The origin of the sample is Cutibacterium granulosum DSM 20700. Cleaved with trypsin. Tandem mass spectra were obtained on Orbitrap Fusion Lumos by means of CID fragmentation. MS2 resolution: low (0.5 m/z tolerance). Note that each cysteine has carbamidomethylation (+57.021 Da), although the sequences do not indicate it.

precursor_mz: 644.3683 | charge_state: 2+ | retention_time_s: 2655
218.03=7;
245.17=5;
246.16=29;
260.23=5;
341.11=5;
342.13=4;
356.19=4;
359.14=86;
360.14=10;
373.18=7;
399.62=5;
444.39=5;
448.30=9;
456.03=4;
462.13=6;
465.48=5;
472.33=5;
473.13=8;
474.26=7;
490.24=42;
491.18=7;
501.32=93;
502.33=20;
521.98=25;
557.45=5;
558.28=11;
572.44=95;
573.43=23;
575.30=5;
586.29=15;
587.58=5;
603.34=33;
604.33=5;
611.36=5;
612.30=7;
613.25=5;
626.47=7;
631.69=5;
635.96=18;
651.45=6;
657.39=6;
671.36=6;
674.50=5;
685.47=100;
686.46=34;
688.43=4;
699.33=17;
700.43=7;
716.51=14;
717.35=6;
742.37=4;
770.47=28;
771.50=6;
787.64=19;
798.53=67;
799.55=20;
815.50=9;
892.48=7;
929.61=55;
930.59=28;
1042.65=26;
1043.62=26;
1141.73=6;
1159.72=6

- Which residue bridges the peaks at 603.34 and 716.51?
  They sit 113.17 apart, and that matches leucine or isoleucine (L/I) (residue mass 113.08).

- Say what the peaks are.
  a2 at 218.03, b2 at 246.16, b3-H2O at 341.11, b3 at 359.14, b3 iso1 at 360.14, y8++ at 465.48, b4-H2O at 472.33, b4-NH3 at 473.13, b4 at 490.24, b4 iso1 at 491.18, y4 at 501.32, y4 iso1 at 502.33, y9++ at 521.98, y5 at 572.44, y5 iso1 at 573.43, a5 at 575.30, b5-NH3 at 586.29, y10++ at 587.58, b5 at 603.34, b5 iso1 at 604.33, y6 at 685.47, y6 iso1 at 686.46, a6 at 688.43, b6-NH3 at 699.33, b6-NH3 iso1 at 700.43, b6 at 716.51, b6 iso1 at 717.35, b7-NH3 at 770.47, b7-NH3 iso1 at 771.50, b7 at 787.64, y7 at 798.53, y7 iso1 at 799.55, y8 at 929.61, y8 iso1 at 930.59, y9 at 1042.65, b10 at 1141.73

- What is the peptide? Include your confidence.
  {"NMLMILAPTRK": "very high"}

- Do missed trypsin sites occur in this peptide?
  1 found, after R10.

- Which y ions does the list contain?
  y4, y5, y6, y7, y8, y9 and y10.

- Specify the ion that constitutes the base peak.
  mz=685.47; ion=y6; description=the last 6 residues (LAPTRK), charge 1+

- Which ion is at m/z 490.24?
  The signal at m/z 490.24 corresponds to b4, namely the first 4 residues (NMLM), charge 1+.